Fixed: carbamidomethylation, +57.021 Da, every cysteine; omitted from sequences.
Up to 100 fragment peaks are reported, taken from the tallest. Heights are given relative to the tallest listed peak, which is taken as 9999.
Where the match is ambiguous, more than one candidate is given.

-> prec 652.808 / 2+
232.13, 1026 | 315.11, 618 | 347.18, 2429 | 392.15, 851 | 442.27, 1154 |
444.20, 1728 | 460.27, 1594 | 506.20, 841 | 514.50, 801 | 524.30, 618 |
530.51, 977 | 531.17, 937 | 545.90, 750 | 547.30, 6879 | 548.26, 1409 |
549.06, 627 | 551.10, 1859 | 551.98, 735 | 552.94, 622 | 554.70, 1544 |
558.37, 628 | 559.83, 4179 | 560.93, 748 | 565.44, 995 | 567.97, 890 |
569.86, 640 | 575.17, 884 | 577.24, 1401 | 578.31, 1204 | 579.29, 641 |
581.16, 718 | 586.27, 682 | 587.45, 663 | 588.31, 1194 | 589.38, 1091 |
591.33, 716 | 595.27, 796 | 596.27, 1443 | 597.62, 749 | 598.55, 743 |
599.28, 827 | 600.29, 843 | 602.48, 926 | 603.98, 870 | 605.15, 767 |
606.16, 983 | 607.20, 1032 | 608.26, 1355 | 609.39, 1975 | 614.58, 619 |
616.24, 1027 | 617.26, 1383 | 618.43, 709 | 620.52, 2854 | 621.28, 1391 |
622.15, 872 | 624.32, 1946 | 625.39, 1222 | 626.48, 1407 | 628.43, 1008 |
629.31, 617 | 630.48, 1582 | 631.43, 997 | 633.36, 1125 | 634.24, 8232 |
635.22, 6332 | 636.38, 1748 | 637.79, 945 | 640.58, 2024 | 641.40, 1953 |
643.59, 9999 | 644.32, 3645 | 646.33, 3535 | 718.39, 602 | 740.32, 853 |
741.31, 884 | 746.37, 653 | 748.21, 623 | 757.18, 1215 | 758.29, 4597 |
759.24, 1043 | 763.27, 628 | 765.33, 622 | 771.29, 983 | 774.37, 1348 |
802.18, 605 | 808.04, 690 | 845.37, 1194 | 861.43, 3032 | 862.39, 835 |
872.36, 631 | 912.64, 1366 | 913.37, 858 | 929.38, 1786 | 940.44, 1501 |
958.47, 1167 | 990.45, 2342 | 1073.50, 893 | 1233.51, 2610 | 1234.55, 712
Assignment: DAQESQVSLDGR (near certain)
PTMs: none; Chemical formula: C51H85N17O23; Share of listed intensity explained: 38%; Precursor neutral mass: 1303.601 Da; Stretches of unproven order: G11-R12
Fragment assignments: y2 232.13; y3 347.18; y4 460.27; y5 547.30; y6 646.33; y7 774.37; y8 861.43; y9 990.45; y10^2 559.83; y11^2 595.27; b3 315.11; b4 444.20; b5 531.17; b7 758.29; b8 845.37; b9 958.47; b10 1073.50; y4-H2O 442.27; y11-H2O^2 586.27; b7-H2O 740.32; b7-NH3 741.31; b9-H2O 940.44; precursor-H2O^2 643.59; y5 M+1 548.26; b7 M+1 759.24; y8 M+1 862.39

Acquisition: Sample details: run type: standard; material: synthetic tryptic peptide pool. Mass spectrometer: Orbitrap Fusion ETD. Fragmentation method: CID. Fragments were measured at unit resolution, so match them within 0.5 m/z. Sample: chemically synthesised peptides.